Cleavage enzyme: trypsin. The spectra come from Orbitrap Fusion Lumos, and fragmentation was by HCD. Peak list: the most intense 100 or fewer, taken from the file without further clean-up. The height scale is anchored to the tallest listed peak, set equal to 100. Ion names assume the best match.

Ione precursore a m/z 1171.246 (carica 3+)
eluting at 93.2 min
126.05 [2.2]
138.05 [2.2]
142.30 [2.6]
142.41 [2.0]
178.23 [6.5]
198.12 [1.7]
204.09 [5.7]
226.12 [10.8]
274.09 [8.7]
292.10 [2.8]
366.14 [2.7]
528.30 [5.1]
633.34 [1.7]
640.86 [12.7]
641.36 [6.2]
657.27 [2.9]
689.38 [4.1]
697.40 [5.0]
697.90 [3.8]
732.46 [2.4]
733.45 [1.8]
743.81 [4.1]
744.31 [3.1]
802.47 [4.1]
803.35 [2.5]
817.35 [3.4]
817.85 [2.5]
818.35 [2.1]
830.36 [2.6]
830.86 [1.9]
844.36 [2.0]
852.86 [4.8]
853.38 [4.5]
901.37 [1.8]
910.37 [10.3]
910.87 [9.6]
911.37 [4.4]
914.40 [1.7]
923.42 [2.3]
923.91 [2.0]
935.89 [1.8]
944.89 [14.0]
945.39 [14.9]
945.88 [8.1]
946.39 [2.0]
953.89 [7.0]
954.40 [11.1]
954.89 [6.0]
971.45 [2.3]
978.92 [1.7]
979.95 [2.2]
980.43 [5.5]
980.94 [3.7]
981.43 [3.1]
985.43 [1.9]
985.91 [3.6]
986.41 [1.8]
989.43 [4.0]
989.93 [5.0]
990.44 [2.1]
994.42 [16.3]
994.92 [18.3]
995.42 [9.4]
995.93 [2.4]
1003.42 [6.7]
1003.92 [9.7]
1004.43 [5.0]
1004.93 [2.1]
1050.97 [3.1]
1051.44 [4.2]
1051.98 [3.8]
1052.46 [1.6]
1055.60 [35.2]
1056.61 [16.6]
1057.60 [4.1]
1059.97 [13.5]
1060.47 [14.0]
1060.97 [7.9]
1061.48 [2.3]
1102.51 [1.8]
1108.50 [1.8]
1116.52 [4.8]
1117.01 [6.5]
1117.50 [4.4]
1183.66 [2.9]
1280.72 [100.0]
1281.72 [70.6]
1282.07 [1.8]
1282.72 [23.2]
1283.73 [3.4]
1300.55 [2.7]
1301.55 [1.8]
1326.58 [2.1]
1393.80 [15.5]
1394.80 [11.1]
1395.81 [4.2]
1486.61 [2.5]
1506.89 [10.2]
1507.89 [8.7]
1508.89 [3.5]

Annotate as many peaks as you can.
689.38 y6, 802.47 y7, 1055.60 y10, 528.30 y10^2, 1183.66 y11, 1280.72 y12, 640.86 y12^2, 1393.80 y13, 697.40 y13^2, 1506.89 y14, 1300.55 b12, 1486.61 b14, 743.81 b14^2, 817.35 b15^2, 852.86 b16^2, 910.37 b17^2, 953.89 b18^2, 1003.42 b19^2, 1059.97 b20^2, 1116.52 b21^2, 844.36 b16-17^2, 901.37 b17-18^2, 944.89 b18-18^2, 994.42 b19-18^2, 1050.97 b20-18^2, 1051.44 b20-17^2, 198.12 internal-PQ-28, 226.12 internal-PQ, 641.36 y12^2+i, 697.90 y13^2+i, 744.31 b14^2+i, 817.85 b15^2+i, 818.35 b15^2+2i, 910.87 b17^2+i, 911.37 b17^2+2i, 945.39 b18-18^2+i, 945.88 b18-18^2+2i, 946.39 b18-18^2+3i, 954.40 b18^2+i, 954.89 b18^2+2i, 994.92 b19-18^2+i, 995.42 b19-18^2+2i, 995.93 b19-18^2+3i, 1003.92 b19^2+i, 1004.43 b19^2+2i, 1004.93 b19^2+3i, 1056.61 y10+i, 1057.60 y10+2i, 1060.47 b20^2+i, 1060.97 b20^2+2i, 1061.48 b20^2+3i, 1117.01 b21^2+i, 1281.72 y12+i, 1282.72 y12+2i, 1283.73 y12+3i, 1301.55 b12+i, 1394.80 y13+i, 1395.81 y13+2i, 1507.89 y14+i, 1508.89 y14+2i

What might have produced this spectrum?
C[+57.0215]PDAGRPVC[+57.0215]TADADFADSVLLPQPGVLGGWTLR
Certainty: 99%
Other candidates: none close

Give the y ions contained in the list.
y6, y7, y10, y11, y12, y13 and y14.